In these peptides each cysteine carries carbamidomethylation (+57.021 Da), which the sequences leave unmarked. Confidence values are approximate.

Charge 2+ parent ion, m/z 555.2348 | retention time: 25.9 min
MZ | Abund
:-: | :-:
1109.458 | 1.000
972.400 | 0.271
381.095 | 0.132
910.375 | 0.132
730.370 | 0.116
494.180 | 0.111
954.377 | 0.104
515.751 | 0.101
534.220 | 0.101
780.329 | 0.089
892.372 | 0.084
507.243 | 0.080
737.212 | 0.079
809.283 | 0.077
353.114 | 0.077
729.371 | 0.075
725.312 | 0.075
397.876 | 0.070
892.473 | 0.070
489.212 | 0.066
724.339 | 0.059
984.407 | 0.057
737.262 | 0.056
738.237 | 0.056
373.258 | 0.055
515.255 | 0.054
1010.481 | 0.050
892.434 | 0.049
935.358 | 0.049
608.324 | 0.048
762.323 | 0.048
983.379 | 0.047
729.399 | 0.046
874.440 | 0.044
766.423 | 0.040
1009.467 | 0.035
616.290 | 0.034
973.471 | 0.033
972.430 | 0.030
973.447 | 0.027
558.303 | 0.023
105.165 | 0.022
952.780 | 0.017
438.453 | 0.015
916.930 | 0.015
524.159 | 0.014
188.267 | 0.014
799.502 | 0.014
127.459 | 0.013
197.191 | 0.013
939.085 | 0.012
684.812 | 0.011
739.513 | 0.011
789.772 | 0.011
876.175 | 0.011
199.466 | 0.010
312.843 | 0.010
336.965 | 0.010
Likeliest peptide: HY[Phospho]IY[Phospho]VVR 99%
Elemental formula: C46H70N12O16P2; Precursor error: +3.8 ppm; Intensity explained: 44%; Backbone bonds with an ion: 5 of 6; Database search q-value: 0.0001; Species: Homo sapiens; Order not shown by the fragments: none
Peaks accounted for: y3+ (373.26), b2+ (381.10), b3+ (494.18), y4+ (616.29), y5+ (729.37), b4+ (737.21), b6+ (935.36), y6+ (972.40), p+ (1109.46)

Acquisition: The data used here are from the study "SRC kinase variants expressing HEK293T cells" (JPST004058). The analysed material came from Homo sapiens. Lysate digested with EasyPep Mini kit; phosphopeptides enriched with High-Select TiO2 kit; LC-MS/MS. Conditions of this sample: strain: HEK293T; material: cell lysate; extract: TiO2 phosphopeptide enrichment. The peptides come from proteins digested with trypsin.